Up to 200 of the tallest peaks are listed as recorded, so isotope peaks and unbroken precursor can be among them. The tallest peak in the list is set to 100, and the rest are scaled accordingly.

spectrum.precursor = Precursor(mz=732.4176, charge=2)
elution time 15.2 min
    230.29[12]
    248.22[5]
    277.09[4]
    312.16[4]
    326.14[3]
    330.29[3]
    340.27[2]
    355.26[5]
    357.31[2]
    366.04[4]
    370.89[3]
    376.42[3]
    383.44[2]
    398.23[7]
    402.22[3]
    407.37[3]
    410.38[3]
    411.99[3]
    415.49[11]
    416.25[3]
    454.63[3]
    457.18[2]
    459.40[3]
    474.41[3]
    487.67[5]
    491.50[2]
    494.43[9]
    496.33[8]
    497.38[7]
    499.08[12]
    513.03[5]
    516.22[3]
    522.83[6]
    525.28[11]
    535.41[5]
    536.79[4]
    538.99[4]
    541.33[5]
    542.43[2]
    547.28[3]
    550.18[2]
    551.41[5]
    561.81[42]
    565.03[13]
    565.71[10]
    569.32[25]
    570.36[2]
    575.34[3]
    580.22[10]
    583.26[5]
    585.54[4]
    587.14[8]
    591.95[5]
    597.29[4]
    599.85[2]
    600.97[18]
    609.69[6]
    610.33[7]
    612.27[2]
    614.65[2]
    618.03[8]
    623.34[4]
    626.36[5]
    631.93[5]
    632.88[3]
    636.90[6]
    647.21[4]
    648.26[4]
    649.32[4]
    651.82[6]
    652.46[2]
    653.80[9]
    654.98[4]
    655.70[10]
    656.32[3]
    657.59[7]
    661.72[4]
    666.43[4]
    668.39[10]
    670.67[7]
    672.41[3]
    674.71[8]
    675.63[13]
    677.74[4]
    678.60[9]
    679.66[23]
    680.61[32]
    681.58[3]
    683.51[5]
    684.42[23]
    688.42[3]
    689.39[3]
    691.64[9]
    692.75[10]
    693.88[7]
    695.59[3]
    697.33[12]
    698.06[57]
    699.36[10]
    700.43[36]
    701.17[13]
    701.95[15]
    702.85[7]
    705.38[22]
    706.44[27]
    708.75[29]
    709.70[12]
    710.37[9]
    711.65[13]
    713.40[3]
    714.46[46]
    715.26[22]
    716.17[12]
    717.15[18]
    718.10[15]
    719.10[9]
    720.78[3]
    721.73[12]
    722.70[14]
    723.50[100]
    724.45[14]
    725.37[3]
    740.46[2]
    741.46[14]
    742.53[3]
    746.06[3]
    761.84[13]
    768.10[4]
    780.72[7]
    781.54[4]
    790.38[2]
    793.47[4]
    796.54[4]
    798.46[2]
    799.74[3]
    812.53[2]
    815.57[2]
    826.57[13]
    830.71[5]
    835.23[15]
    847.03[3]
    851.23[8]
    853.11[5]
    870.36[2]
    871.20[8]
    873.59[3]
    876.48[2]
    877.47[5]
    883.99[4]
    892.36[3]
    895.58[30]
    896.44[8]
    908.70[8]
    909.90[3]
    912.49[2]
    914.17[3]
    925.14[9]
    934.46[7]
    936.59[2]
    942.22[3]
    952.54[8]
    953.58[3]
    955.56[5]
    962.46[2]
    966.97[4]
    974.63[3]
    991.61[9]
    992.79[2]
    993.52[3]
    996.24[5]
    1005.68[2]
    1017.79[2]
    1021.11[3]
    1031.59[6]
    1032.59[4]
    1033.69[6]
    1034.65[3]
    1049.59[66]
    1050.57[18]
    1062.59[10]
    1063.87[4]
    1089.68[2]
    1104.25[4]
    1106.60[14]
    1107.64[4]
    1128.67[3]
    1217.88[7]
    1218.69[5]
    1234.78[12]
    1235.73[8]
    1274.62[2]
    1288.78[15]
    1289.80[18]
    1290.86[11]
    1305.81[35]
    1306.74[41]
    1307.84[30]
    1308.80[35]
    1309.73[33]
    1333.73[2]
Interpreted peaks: y4 402.22, y8 684.42, y9 741.46, y10 798.46, y11 895.58, y12 952.54, y13 1049.59, y13++ 525.28, y14 1106.60, b4 569.32, b10 991.61, b11 1062.59, b14 1289.80, b3-H2O 494.43, b4-H2O 551.41, b6-H2O 705.38, b6-NH3 706.44, a1 330.29, y9 isotope 742.53, y11 isotope 896.44, y12 isotope 953.58, b10 isotope 992.79, y13 isotope 1050.57, y14 isotope 1107.64, b14 isotope 1290.86
ID: K(tmt)GPGPGGPGGAGVAR
Confidence: 0.90
Runners-up: (tmt)-KGPGPGGPGGAGVAR (prob. 0.05)
Same sequence; the site is what is uncertain.
Modifications: a TMT 6/10/11-plex tag on K1
Elemental formula: C60[13C]4H107N20[15N]O18
Bond coverage: 10 of 14
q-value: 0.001
From protein: Neurogranin (NRGN, Q92686)
Location: 54-68

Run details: Species: Homo sapiens. The sample: material: GFP-trap pulldown from cultured cells; treatment: GFP-trap pull-down; method: TMT 10plex, high-pH fractionated, SPS-MS3, Proteome Discoverer result file. Proteolytic enzyme: trypsin. Spectra were acquired by CID fragmentation. Fragment masses are of low resolution, good to about 0.5 m/z.